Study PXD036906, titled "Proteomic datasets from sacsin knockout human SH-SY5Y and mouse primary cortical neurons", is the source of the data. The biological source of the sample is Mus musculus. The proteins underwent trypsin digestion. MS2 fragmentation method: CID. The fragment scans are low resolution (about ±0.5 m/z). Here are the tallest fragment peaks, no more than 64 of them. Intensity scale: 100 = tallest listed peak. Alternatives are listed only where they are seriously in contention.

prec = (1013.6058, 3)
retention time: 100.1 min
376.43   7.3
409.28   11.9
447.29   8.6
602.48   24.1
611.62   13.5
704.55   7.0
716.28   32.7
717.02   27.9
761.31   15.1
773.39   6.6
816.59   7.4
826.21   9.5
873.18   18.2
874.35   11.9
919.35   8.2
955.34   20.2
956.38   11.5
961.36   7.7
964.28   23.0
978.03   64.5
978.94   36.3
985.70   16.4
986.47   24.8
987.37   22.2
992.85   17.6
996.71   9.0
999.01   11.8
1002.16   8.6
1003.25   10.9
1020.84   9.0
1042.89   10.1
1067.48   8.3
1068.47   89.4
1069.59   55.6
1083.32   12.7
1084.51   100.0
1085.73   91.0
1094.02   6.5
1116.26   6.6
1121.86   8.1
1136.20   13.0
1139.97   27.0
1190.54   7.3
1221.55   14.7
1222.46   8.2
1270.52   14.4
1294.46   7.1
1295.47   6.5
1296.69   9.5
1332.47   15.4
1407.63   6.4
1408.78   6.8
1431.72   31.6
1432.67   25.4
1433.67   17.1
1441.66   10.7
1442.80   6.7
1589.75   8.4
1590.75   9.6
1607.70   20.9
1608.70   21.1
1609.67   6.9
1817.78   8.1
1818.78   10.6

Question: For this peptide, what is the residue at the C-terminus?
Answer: Lysine, K.

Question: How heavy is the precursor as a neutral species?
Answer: 3037.796 Da; that is (m/z − 1.00728) times 3.

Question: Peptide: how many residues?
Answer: A total of 23 residues.

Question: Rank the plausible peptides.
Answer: [TMT6plex]-LQQNIEIPEISLPIHPIITNVAK[TMT6plex] (prob. 99%)

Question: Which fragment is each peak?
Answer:
447.29  y2+
716.28  y11++
761.31  y5+
773.39  y12++
816.59  y13++
826.21  b5+
873.18  y14++
874.35  y6+
955.34  b6+
956.38  b6+ iso1
978.03  b15++
986.47  y16++
1042.89  y17++
1067.48  y8-NH3+
1068.47  b7+
1069.59  b7+ iso1
1083.32  b17++
1084.51  y8+
1139.97  b18++
1190.54  b19++
1221.55  y9+
1222.46  y9+ iso1
1294.46  b9+
1295.47  b9+ iso1
1296.69  b21++
1332.47  b22++
1407.63  b10+
1408.78  b10+ iso1
1431.72  y11+
1432.67  y11+ iso1
1589.75  b12-H2O+
1590.75  b12-NH3+
1607.70  b12+
1608.70  b12+ iso1
1817.78  b14+
1818.78  b14+ iso1

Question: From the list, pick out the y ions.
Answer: y2, y5, y6, y8, y9, y11, y12, y13, y14, y16 and y17.

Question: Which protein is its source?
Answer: Cytoplasmic dynein 1 heavy chain 1 (Dync1h1, Q9JHU4), residues 194 to 216.